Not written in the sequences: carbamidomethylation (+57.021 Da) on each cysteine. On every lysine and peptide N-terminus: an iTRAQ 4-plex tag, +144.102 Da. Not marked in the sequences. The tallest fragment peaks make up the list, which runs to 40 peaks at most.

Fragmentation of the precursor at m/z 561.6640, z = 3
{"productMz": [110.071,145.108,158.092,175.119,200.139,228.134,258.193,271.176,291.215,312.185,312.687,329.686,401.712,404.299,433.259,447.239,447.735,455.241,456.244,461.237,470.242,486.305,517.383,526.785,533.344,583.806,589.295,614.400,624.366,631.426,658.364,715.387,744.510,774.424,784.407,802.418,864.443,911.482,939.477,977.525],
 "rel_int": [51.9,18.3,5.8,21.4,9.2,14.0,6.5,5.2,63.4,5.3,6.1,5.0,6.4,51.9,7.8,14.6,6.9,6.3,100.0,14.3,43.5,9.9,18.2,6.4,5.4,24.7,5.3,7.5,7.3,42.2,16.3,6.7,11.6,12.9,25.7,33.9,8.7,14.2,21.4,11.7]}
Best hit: IREDGSHINIIK
Confidence: 99%
Modified residues: only the fixed ones
Formula: C68[13C]6H127N21[15N]2O21
Precursor error: -1.0 ppm
From protein: Serine protease inhibitor Kazal-type 2 (Spink2, Q8BMY7)
Residues: 71-82
Taxon: Mus musculus
Order not fixed by the main ion series: R2-D4
Annotation:
* 291.22 = y1
* 404.30 = y2
* 517.38 = y3
* 631.43 = y4
* 744.51 = y5
* 258.19 = b1
* 658.36 = b4
* 329.69 = b4^2
* 715.39 = b5
* 802.42 = b6
* 401.71 = b6^2
* 939.48 = b7
* 470.24 = b7^2
* 526.79 = b8^2
* 583.81 = b9^2
* 614.40 = y4-NH3
* 784.41 = b6-H2O
* 461.24 = b7-H2O^2
* 774.42 = a6
* 911.48 = a7
* 200.14 = int(IN-CO)
* 228.13 = int(IN)
* 110.07 = imm H
* 145.11 = cleaved tag

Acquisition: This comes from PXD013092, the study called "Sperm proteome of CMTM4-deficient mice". The analysed material came from Mus musculus. Experimental condition: material: sperm; itraq mix: Cmtm4 knockout and wild type. Proteolysis: trypsin. Instrument = Q Exactive.